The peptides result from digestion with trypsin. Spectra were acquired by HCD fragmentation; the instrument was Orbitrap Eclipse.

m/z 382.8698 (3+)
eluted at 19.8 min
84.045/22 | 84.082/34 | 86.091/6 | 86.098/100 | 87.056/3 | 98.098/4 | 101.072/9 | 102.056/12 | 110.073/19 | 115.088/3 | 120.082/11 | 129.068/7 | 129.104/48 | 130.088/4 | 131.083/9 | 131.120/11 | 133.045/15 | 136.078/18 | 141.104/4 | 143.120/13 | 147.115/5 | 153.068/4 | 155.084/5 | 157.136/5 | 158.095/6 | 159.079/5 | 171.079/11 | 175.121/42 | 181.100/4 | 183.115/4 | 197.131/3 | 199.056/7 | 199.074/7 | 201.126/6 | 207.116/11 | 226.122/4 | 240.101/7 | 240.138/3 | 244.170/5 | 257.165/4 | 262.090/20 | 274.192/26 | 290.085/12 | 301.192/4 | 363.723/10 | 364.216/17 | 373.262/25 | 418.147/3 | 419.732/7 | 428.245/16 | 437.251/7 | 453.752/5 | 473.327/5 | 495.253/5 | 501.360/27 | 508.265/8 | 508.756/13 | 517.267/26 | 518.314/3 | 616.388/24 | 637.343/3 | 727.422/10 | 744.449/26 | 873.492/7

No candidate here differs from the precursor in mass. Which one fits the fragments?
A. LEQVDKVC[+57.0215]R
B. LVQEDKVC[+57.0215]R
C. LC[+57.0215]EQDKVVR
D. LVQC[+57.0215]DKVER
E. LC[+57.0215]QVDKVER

LC[+57.0215]EQDKVVR, candidate C. Matches among the b and y ions: 2 for A, 2 for B, 9 for C, 2 for D and 4 for E.

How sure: firm
Peak annotations:
  175.121 y1
  274.192 y2
  373.262 y3
  501.360 y4
  616.388 y5
  744.449 y6
  873.492 y7
  437.251 y7 2+
  517.267 y8 2+
  158.095 y1-NH3
  257.165 y2-NH3
  727.422 y6-NH3
  363.723 y6-H2O 2+
  364.216 y6-NH3 2+
  428.245 y7-H2O 2+
  508.265 y8-H2O 2+
  508.756 y8-NH3 2+
  262.090 internal C[+57.0215]E-CO
  290.085 internal C[+57.0215]E
  418.147 internal C[+57.0215]EQ
  84.045 imm. E-H2O
  84.082 imm. K-NH3
  86.098 imm. L/I
  101.072 imm. Q
  102.056 imm. E
  133.045 imm. C(cam)